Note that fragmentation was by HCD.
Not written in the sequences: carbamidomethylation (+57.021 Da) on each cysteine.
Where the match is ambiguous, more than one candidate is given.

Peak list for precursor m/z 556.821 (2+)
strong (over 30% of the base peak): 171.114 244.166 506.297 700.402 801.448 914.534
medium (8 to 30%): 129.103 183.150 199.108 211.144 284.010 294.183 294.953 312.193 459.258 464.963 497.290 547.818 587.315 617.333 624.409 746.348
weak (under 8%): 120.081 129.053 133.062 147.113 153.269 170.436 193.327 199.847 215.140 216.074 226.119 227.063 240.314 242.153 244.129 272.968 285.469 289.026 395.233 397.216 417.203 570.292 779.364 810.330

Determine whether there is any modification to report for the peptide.
None to report.

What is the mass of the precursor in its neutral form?
1111.627 Da, where the mass equals 2 times (m/z − 1.00728).

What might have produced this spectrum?
TPLTLQSQPK
Probability: 99%
Not ruled out: none close

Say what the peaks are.
y1 = 147.113, y2 = 244.166, y4 = 459.258, y5 = 587.315, y6 = 700.402, y7 = 801.448, y8 = 914.534, y9²⁺ = 506.297, b2 = 199.108, b3 = 312.193, y1-H2O = 129.103, y5-NH3 = 570.292, y9-H2O²⁺ = 497.290, b3-H2O = 294.183, b4-H2O = 395.233, a2 = 171.114, parent-H2O²⁺ = 547.818, internal PL-CO = 183.150, internal PL = 211.144, internal LT = 215.140, internal QP = 226.119

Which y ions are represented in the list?
y1, y2, y4, y5, y6, y7, y8 and y9.

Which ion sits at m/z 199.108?
You are looking at b2 at m/z 199.108, which corresponds to the first 2 residues (TP), charge 1+.

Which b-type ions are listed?
b2 and b3.

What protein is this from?
Zinc finger and SCAN domain-containing protein 9 (ZSCAN9, O15535), residues 162 to 171.